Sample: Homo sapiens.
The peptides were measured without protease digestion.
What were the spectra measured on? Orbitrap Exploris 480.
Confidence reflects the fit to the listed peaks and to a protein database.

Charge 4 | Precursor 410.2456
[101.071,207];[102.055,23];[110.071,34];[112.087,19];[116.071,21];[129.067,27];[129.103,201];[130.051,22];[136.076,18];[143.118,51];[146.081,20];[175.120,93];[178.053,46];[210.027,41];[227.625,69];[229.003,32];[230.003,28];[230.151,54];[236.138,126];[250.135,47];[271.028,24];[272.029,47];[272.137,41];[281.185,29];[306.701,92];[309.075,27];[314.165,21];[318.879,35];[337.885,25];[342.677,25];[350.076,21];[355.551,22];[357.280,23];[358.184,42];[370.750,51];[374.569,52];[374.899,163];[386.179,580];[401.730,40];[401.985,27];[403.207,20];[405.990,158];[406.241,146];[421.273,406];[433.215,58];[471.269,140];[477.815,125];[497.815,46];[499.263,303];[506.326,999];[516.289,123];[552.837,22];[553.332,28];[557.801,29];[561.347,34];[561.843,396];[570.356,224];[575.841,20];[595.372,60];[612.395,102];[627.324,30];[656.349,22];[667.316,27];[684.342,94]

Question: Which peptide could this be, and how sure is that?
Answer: RDNIQGITKPAIRR - very strong

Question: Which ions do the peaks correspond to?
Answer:
imm Q	101.071
imm R-NH3	112.087
y1	175.120
internal TK	230.151
b4++	250.135
b2	272.137
y7+++	281.185
y5++	306.701
b5++	314.165
y8+++	318.879
y9+++	337.885
b6++	342.677
a3	358.184
y6++	370.750
b3	386.179
parent-NH3++++	405.990
parent-NH3++++ isotope	406.241
y7++	421.273
a4	471.269
y8++	477.815
y9-NH3++	497.815
b4	499.263
y9++	506.326
y10-H2O++	561.347
y10-NH3++	561.843
y10++	570.356
y5-NH3	595.372
y5	612.395
b5	627.324
a6	656.349
b6-NH3	667.316
b6	684.342

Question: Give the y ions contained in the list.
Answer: y1, y5, y6, y7, y8, y9 and y10.

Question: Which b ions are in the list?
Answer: b2, b3, b4, b5 and b6.

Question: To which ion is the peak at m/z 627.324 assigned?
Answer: The peak at m/z 627.324 belongs to b5, i.e. the first 5 residues (RDNIQ), charge 1+.